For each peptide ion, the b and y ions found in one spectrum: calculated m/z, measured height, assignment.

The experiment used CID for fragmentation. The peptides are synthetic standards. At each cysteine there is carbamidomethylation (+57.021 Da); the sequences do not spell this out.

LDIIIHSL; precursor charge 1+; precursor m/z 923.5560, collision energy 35
342.202 / 11 <b3+>
356.193 / 34 <y3+>
455.286 / 17 <b4+>
469.277 / 17 <y4+>
568.370 / 13 <b5+>
582.361 / 7 <y5+>
695.445 / 35 <y6+>
705.429 / 99 <b6+>
792.461 / 100 <b7+>
810.472 / 7 <y7+>

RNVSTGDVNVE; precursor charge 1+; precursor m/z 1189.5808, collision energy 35
361.172 / 1 <y3+>
370.220 / 1 <b3+>
457.252 / 1 <b4+>
460.240 / 1 <y4+>
558.299 / 1 <b5+>
575.267 / 1 <y5+>
615.321 / 4 <b6+>
632.289 / 4 <y6+>
730.348 / 100 <b7+>
733.336 / 1 <y7+>
820.368 / 1 <y8+>
829.416 / 3 <b8+>
919.437 / 1 <y9+>
943.459 / 8 <b9+>
1033.480 / 1 <y10+>
1042.528 / 17 <b10+>

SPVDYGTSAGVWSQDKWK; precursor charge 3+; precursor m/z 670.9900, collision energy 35
231.147 / 1 <y3++>
284.160 / 4 <b3+>
333.192 / 2 <y2+>
352.690 / 1 <y5++>
396.206 / 2 <y6++>
399.187 / 9 <b4+>
461.287 / 5 <y3+>
489.246 / 5 <y7++>
562.251 / 7 <b5+>
567.291 / 2 <y9++>
576.314 / 2 <y4+>
619.272 / 4 <b6+>
646.325 / 6 <y11++>
696.849 / 7 <y12++>
704.373 / 3 <y5+>
720.320 / 2 <b7+>
725.360 / 40 <y13++>
791.405 / 6 <y6+>
806.891 / 52 <y14++>
807.352 / 52 <b8+>
839.889 / 2 <b16++>
864.405 / 100 <y15++>
878.389 / 1 <b9+>
913.939 / 61 <y16++>
932.929 / 1 <b17++>
935.411 / 2 <b10+>
962.465 / 3 <y17++>
977.484 / 6 <y7+>
1034.479 / 3 <b11+>
1076.552 / 1 <y8+>
1133.574 / 1 <y9+>
1204.611 / 1 <y10+>
1220.558 / 1 <b12+>
1291.643 / 1 <y11+>

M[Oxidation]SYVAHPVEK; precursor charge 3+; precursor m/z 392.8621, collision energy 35
147.113 / 6 <y1+>
188.116 / 1 <y3++>
235.075 / 16 <b2+>
236.642 / 13 <y4++>
276.155 / 1 <y2+>
305.171 / 24 <y5++>
340.690 / 60 <y6++>
353.155 / 14 <b6++>
390.224 / 1 <y7++>
398.138 / 1 <b3+>
401.681 / 1 <b7++>
451.215 / 11 <b8++>
471.756 / 100 <y8++>
472.277 / 100 <y4+>
497.206 / 3 <b4+>
515.272 / 51 <y9++>
515.737 / 51 <b9++>
568.244 / 3 <b5+>
609.336 / 8 <y5+>
680.373 / 7 <y6+>
705.302 / 2 <b6+>
779.441 / 1 <y7+>
901.424 / 1 <b8+>

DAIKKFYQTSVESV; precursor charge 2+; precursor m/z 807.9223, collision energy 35
300.155 / 10 <b3+>
334.161 / 6 <y3+>
428.250 / 4 <b4+>
433.229 / 4 <y4+>
497.771 / 3 <b8++>
520.261 / 6 <y5+>
548.295 / 8 <b9++>
556.345 / 19 <b5+>
591.811 / 8 <b10++>
594.301 / 6 <y10++>
621.309 / 14 <y6+>
641.346 / 15 <b11++>
658.348 / 18 <y11++>
703.414 / 30 <b6+>
705.867 / 74 <b12++>
714.890 / 11 <y12++>
749.368 / 100 <y7+>
749.383 / 100 <b13++>
750.409 / 63 <y13++>
866.477 / 35 <b7+>
912.431 / 13 <y8+>
994.536 / 46 <b8+>
1059.499 / 6 <y9+>
1095.583 / 36 <b9+>
1182.615 / 20 <b10+>
1187.594 / 25 <y10+>
1281.684 / 31 <b11+>
1315.689 / 9 <y11+>
1410.726 / 4 <b12+>
1428.773 / 1 <y12+>
1497.758 / 1 <b13+>

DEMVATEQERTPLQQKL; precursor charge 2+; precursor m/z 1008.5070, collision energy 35
376.117 / 14 <b3+>
388.255 / 9 <y3+>
475.186 / 12 <b4+>
492.303 / 2 <y8++>
516.314 / 8 <y4+>
546.223 / 12 <b5+>
595.261 / 19 <b10++>
629.398 / 7 <y5+>
645.785 / 4 <b11++>
647.271 / 14 <b6+>
685.375 / 7 <y11++>
694.312 / 3 <b12++>
726.451 / 44 <y6+>
735.899 / 15 <y12++>
750.854 / 4 <b13++>
771.418 / 29 <y13++>
776.313 / 10 <b7+>
814.883 / 10 <b14++>
820.952 / 15 <y14++>
827.499 / 21 <y7+>
886.472 / 50 <y15++>
904.372 / 4 <b8+>
942.960 / 34 <b16++>
950.993 / 100 <y16++>
983.600 / 37 <y8+>
1033.414 / 7 <b9+>
1112.642 / 17 <y9+>
1189.515 / 37 <b10+>
1240.701 / 29 <y10+>
1290.563 / 80 <b11+>
1369.743 / 16 <y11+>
1387.616 / 2 <b12+>
1470.791 / 32 <y12+>
1500.700 / 34 <b13+>
1541.828 / 28 <y13+>
1628.758 / 47 <b14+>
1640.897 / 1 <y14+>
1756.817 / 24 <b15+>
1771.937 / 1 <y15+>

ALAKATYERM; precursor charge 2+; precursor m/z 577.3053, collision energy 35
185.128 / 6 <b2+>
228.152 / 1 <b5++>
256.166 / 6 <b3+>
306.159 / 24 <y2+>
350.160 / 1 <y5++>
360.208 / 4 <b7++>
384.261 / 11 <b4+>
435.202 / 28 <y3+>
449.726 / 32 <y7++>
455.298 / 14 <b5+>
485.245 / 65 <y8++>
502.780 / 27 <b9++>
541.787 / 10 <y9++>
556.345 / 14 <b6+>
598.265 / 12 <y4+>
699.313 / 51 <y5+>
719.409 / 6 <b7+>
770.350 / 100 <y6+>
848.451 / 5 <b8+>
898.445 / 13 <y7+>
969.482 / 16 <y8+>
1004.552 / 2 <b9+>

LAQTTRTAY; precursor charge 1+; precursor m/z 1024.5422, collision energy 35
313.187 / 6 <b3+>
354.166 / 2 <y3+>
414.235 / 9 <b4+>
510.267 / 16 <y4+>
515.282 / 7 <b5+>
611.315 / 25 <y5+>
671.383 / 100 <b6+>
712.362 / 18 <y6+>
772.431 / 41 <b7+>
840.421 / 11 <y7+>
843.468 / 67 <b8+>
911.458 / 10 <y8+>